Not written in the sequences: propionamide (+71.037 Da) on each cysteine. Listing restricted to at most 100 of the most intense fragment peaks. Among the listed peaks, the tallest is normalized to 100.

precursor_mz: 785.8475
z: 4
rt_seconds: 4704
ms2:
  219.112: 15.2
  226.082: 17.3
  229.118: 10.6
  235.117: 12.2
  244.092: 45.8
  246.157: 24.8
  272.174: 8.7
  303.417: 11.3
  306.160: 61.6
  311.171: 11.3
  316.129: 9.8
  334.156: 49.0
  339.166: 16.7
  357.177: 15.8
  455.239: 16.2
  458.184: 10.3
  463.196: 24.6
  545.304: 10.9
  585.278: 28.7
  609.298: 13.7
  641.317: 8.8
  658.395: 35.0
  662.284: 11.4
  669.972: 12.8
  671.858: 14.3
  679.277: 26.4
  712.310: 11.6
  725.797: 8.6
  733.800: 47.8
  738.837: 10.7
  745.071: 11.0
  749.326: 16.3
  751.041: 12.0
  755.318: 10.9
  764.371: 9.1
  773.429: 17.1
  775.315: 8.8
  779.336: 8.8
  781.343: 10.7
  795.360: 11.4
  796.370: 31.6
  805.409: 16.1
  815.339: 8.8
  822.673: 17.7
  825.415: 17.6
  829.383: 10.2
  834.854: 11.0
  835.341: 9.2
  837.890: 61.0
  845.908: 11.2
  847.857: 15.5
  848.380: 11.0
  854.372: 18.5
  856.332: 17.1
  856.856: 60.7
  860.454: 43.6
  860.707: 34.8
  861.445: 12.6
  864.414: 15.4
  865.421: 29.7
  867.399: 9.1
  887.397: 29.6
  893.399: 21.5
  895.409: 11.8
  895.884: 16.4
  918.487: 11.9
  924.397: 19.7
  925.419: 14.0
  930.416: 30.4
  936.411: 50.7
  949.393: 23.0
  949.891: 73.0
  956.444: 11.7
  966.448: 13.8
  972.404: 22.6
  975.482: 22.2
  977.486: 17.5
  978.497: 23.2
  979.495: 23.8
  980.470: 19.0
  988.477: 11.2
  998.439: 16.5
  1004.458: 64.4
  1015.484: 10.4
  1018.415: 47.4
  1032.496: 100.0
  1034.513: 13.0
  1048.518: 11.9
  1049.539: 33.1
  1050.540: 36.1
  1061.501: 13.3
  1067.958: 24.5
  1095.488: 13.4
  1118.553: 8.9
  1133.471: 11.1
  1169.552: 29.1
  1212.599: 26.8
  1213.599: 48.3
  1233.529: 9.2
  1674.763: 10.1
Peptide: none found

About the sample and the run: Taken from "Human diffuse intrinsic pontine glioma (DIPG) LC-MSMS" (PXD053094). The sample was obtained from Homo sapiens. The peptides come from proteins digested with trypsin. Fragmentation was carried out by HCD, with Q Exactive HF as the instrument.